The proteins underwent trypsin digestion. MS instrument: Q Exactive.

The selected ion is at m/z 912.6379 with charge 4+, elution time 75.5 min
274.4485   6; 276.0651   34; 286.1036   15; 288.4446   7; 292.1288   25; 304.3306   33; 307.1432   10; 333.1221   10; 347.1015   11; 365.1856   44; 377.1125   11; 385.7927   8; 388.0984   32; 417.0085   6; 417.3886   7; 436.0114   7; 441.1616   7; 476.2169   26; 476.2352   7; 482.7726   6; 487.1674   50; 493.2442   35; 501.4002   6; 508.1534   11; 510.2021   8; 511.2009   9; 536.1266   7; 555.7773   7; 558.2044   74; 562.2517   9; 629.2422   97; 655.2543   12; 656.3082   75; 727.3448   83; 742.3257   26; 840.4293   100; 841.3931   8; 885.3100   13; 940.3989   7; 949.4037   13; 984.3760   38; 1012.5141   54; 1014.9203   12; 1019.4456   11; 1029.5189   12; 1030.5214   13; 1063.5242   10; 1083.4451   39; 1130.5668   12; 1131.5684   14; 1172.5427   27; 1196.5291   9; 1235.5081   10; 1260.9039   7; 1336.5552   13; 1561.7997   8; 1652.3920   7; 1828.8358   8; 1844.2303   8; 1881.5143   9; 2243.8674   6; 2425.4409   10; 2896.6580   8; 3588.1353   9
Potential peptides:
1) MNEEEQHSIHTPTSFEMTC[+57.0215]DAC[+57.0215]TAIAYQMSK (0.90)
Molecular formula: C150H231N41O55S5 | Explained intensity: 42% | Bond coverage: 11 of 30 | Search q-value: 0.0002 | Precursor neutral mass: 3646.522 Da | Stretches of unproven order: M1-H10, P12-E16, T18-A21, T23-A24, M29-K31
Marked peaks:
int AC[+57.0215]T: 333.1221
int C[+57.0215]DA: 347.1015
y3: 365.1856
int TC[+57.0215]D: 377.1125
b7-17^2: 441.1616
y4-17: 476.2169
y4: 493.2442
int MTC[+57.0215]D: 508.1534
int YQMS: 510.2021
int PTSFE: 562.2517
y5: 656.3082
y6: 727.3448
y7: 840.4293
b16^2: 949.4037
y9: 1012.5141
b17^2: 1014.9203
y10: 1172.5427
b10: 1235.5081
b11: 1336.5552